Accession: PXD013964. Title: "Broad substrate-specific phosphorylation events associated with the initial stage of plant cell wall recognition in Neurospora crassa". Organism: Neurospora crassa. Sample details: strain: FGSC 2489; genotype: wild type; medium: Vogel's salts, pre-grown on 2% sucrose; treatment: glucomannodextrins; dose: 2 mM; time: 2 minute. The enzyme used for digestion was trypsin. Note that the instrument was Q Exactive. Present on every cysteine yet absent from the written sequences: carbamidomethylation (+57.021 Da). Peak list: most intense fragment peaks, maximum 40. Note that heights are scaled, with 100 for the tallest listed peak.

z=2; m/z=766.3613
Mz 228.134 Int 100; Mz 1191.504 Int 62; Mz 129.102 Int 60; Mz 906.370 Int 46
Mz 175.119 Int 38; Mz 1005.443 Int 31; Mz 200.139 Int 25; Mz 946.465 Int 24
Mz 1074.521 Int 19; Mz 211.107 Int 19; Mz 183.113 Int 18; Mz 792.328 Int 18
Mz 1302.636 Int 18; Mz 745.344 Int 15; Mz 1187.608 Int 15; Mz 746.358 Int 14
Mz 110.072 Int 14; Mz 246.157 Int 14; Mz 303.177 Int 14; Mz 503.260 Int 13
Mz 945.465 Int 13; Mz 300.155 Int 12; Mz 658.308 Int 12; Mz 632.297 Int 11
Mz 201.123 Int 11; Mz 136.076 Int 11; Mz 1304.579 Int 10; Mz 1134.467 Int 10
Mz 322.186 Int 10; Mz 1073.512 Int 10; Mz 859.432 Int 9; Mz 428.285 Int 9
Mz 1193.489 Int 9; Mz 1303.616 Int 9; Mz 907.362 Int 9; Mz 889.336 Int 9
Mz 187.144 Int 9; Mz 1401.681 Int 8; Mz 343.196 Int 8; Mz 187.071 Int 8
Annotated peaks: 175.119 (y(1) +R), 246.157 (y(2) +A), 503.260 (y(4) +QE), 632.297 (y(5) +E), 792.328 (y(6) +C), 906.370 (y(7) +N), 1005.443 (y(8) +V), 1134.467 (y(9) +E), 1191.504 (y(10) +G), 1304.579 (y(11) +I), 228.134 (b(2) +LN), 889.336 (y(7)-17), 211.107 (b(2)-17), 200.139 (a(2)), 187.071 (int. GE), 300.155 (int. IGE)
Assignment: LNIGEVNCEQEAR, 99%
Modified residues: only the fixed ones; Calculated monoisotopic mass: 1530.7097 Da; Precursor error: -1.0 ppm; Backbone bonds with an ion: 10 of 12; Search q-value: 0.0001; Measured neutral mass: 1530.708 Da; Stretches of unproven order: L1-N2, Q10-E11